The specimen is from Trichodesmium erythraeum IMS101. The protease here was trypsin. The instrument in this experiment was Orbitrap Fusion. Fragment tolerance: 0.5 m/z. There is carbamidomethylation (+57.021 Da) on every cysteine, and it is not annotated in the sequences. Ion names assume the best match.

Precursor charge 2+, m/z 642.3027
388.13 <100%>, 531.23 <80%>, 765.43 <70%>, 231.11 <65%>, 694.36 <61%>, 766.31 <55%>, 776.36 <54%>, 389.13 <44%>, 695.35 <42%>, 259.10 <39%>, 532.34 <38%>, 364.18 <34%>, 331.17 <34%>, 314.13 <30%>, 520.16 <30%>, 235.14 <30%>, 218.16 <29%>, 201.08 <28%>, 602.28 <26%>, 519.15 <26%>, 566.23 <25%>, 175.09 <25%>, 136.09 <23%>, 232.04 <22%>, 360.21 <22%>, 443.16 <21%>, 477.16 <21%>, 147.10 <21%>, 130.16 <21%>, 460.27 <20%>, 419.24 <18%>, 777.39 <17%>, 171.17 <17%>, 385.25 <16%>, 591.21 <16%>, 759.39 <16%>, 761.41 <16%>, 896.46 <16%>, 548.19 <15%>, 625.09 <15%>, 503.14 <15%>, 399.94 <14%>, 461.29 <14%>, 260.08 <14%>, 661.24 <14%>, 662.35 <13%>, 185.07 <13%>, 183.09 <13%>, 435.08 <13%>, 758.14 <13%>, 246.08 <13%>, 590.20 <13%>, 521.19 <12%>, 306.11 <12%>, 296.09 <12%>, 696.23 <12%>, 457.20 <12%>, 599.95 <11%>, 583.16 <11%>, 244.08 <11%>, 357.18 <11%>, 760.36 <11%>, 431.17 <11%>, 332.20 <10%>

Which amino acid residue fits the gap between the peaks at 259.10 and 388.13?
The gap amounts to 129.03; the matching residue is glutamate (E) at residue mass 129.04.

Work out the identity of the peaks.
388.13	b3
531.23	y5
765.43	y7
231.11	a2
694.36	y6
259.10	b2
532.34	y5 13C
331.17	y3
218.16	y2
201.08	y2-NH3
519.15	b4
136.09	immonium Y
360.21	a3
147.10	y1
460.27	y4
896.46	y8
590.20	b5

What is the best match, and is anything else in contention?
[Gln->pyro-Glu]-QFEMAYAELAK [99%]

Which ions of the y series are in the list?
y1, y2, y3, y4, y5, y6, y7 and y8.